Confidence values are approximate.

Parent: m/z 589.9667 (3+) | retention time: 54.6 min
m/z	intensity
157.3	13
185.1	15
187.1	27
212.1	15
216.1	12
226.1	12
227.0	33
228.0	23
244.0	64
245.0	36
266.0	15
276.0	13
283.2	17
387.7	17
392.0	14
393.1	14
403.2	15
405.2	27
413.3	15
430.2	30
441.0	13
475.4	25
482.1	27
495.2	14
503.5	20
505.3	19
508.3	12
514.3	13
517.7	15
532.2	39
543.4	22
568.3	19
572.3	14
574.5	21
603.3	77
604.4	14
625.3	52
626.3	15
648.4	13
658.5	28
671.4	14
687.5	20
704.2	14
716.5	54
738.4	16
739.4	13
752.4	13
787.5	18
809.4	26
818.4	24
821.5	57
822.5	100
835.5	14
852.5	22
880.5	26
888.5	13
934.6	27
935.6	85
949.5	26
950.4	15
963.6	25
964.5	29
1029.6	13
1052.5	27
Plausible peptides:
1) NR(+10.01)LENDGATALAEAFR(+10.01), confident, 99%
Formula: C61[13C]12H118N16[15N]8O26 | Matched intensity: 27% | Protein: Ran GTPase-activating protein 1 (RANGAP1, P46060) | Residues: 190-205 | Precursor neutral mass: 1766.878 Da | Order taken from the database: N1-D6, A14-F15
Ion assignments: y1 at 185.1, y3 at 403.2, b7++ at 405.2, b8++ at 441.0, b4-H2O at 505.3, y4-H2O at 514.3, y4 at 532.2, b11-H2O++ at 574.5, y5 at 603.3, y5 iso1 at 604.4, y6 at 716.5, b6 at 752.4, y7 at 787.5, b7 at 809.4, b8 at 880.5, y8 at 888.5, b10 at 1052.5

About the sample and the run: Biological source: Homo sapiens. Conditions of this sample: strain: HEK293 Flp-In T-REx; material: whole cell lysate; medium: SILAC DMEM high glucose with 10% dialyzed FBS; time: 72 h after siRNA transfection; silac mix: TRABD siRNA versus non-targeting siRNA. Protein digestion was performed with trypsin. MS2 spectra: HCD, acquired on Orbitrap Ascend. Low-resolution MS/MS; allow 0.5 m/z on fragment masses.